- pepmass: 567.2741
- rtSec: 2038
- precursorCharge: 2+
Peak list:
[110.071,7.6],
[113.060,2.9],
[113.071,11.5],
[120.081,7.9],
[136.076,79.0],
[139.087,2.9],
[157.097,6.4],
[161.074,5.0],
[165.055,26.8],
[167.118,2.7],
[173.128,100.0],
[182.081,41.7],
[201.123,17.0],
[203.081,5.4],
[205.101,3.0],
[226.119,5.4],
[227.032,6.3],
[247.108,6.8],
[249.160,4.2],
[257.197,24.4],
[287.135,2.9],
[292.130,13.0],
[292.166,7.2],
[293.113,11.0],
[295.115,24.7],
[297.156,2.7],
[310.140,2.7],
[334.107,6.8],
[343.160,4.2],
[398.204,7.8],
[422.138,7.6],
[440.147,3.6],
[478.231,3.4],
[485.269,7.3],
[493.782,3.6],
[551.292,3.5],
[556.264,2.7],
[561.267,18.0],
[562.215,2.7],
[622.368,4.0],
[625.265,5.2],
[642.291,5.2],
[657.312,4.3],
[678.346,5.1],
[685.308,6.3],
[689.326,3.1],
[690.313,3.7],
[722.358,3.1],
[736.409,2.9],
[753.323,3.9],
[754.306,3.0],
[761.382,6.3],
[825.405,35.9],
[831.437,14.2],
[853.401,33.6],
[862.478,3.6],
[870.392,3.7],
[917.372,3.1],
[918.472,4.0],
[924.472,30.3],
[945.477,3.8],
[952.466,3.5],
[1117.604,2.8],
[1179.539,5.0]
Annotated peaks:
y1	182.081
y7	831.437
y8	945.477
b5	556.264
b6	685.308
b6^2	343.160
b8	853.401
b9	952.466
a2	161.074
a6	657.312
a8	825.405
a9	924.472
internal PREPA	551.292
Y immonium	136.076
First choice: GMNPREPAVY (0.99)
Modifications: none | Molecular formula: C49H76N14O15S | Matched intensity: 38% | Cleavages seen: 6 of 9 | Protein: Non-receptor tyrosine-protein kinase TYK2 (TYK2, P29597) | Residues: 114-123 | Protein's organism: Homo sapiens | Residues whose order the peaks leave open: G1-M2, P4-R5, P7-A8

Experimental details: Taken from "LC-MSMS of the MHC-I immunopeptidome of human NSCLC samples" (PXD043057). This sample is of Homo sapiens origin. The sample: material: lung tumor tissue; clinical group: non-small cell lung carcinoma; extract: MHC class I immunoprecipitation (W6/32), eluted peptides. The peptides under study were measured in the absence of a protease digestion step. Acquisition was done on orbitrap.